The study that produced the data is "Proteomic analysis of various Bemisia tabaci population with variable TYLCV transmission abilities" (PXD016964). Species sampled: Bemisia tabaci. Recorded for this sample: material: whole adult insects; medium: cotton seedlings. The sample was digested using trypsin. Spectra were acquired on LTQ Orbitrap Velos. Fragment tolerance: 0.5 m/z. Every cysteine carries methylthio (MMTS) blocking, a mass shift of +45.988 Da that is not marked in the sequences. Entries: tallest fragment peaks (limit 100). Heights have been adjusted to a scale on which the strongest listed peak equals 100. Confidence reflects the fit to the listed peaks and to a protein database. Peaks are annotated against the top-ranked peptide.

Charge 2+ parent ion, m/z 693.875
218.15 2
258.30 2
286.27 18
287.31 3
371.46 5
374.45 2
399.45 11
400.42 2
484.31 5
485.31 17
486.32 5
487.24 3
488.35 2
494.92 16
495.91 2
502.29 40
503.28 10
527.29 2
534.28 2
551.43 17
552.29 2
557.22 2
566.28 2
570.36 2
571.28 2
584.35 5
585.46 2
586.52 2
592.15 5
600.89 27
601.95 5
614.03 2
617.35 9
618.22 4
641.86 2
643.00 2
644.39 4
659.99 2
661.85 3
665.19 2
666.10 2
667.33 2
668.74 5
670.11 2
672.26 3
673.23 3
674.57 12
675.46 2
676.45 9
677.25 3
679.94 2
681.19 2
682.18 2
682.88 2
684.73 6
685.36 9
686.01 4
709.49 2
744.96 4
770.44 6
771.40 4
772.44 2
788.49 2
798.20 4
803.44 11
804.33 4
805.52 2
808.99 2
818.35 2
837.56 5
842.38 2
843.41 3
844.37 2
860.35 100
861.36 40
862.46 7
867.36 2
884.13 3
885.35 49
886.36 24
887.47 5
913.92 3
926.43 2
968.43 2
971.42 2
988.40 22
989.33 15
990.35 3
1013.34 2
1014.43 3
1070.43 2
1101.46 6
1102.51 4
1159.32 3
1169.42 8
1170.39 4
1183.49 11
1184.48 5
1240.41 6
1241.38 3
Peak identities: 218.15 y2, 502.29 y5, 617.35 y6, 803.44 y7, 860.35 y8, 988.40 y9, 494.92 y9 2+, 1101.46 y10, 551.43 y10 2+, 600.89 y11 2+, 286.27 b3, 399.45 b4, 584.35 b6, 770.44 b7, 885.35 b8, 1070.43 b10, 484.31 y5-H2O, 485.31 y5-NH3, 842.38 y8-H2O, 843.41 y8-NH3, 1183.49 y11-NH3, 566.28 b6-H2O, 400.42 b4 isotope, 486.32 y5-NH3 isotope, 503.28 y5 isotope, 585.46 b6 isotope, 618.22 y6 isotope, 804.33 y7 isotope, 844.37 y8-NH3 isotope, 861.36 y8 isotope, 886.36 b8 isotope, 989.33 y9 isotope, 1102.51 y10 isotope, 1184.48 y11-NH3 isotope
Possible identities: {"GEVIKGWDQGVAK": "confident"}
Modifications: none
Formula: C62H99N17O19
Calculated monoisotopic mass: 1385.7303 Da
Intensity explained: 70%
Backbone bonds with an ion: 9 of 12
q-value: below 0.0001
Protein match: peptidylprolyl isomerase (BEMITA_LOCUS6613, A0A9P0AAH7)
Position in protein: 54-66
Taxon: Bemisia tabaci
Precursor neutral mass: 1385.735 Da
Stretches of unproven order: G1-E2, Q9-G10, A12-K13